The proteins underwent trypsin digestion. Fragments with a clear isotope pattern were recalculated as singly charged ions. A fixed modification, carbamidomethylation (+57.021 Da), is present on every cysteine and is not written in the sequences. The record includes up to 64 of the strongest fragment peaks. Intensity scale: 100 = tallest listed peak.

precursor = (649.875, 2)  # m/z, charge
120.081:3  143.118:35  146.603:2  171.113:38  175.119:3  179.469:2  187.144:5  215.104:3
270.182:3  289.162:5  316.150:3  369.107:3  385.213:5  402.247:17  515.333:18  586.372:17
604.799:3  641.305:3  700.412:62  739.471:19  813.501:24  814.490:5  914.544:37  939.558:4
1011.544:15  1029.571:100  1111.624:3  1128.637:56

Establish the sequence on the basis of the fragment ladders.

Precursor m/z 649.875 at 2+ works out to 1297.735 Da neutral mass.

y fragments, read from the C-terminus, starting with one water and one proton (19.018):
y1 175.119: +156.101 = R
y2 289.162: +114.043 = N
y3 402.247: +113.085 = L/I
y4 515.333: +113.086 = L/I
y5 586.372: +71.039 = A
y6 700.412: +114.040 = N
y7 813.501: +113.089 = L/I
y8 914.544: +101.043 = T
y9 1029.571: +115.027 = D
y10 1128.637: +99.066 = V
From the final y ion to the whole peptide (MH+): 170.11 = a gap that may be A + V, or G + L/I (this step gives no order)

b ions: N-terminus first, starting mass one proton (1.007):
b2 171.113: +170.106 = a gap that may be A + V, or G + L/I (this step gives no order)
b3 270.182: +99.069 = V
b4 385.213: +115.031 = D

What the steps support is [170.106]VDTLNALLNR; they leave the rest open. L stands for leucine or isoleucine, which have the same mass.

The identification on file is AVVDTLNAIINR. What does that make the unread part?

The gap of 170.106 is AV, calculated 170.106.
Its calculated mass is 1297.735 Da, and the precursor gives 1297.735.

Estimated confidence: secure
Fragment matches:
175.119: y1
289.162: y2
402.247: y3
515.333: y4
586.372: y5
700.412: y6
813.501: y7
914.544: y8
1029.571: y9
1128.637: y10
171.113: b2
270.182: b3
385.213: b4
1111.624: y10-NH3
143.118: a2
215.104: internal-VD
316.150: internal-VDT